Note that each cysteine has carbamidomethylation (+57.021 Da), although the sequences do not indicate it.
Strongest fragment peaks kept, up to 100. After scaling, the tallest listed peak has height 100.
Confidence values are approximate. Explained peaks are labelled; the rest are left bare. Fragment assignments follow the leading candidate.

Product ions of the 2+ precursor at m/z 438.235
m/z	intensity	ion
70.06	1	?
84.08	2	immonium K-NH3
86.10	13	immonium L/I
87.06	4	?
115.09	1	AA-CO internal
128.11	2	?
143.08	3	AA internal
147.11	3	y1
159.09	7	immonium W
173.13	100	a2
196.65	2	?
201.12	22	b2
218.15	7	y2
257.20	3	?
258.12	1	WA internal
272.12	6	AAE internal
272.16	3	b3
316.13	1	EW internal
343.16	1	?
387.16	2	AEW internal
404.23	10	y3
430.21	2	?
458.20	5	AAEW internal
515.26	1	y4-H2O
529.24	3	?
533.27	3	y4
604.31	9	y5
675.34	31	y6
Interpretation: SLAAEWAK
Confidence: very high, 99%
Elemental formula: C40H62N10O12 | Calculated mass: 874.4549 Da | Cleavages seen: 6 of 7 | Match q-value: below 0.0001 | Organism: Sordaria macrospora | Observed mass: 874.455 Da

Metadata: The biological source of the sample is Sordaria macrospora. Proteins were digested with trypsin.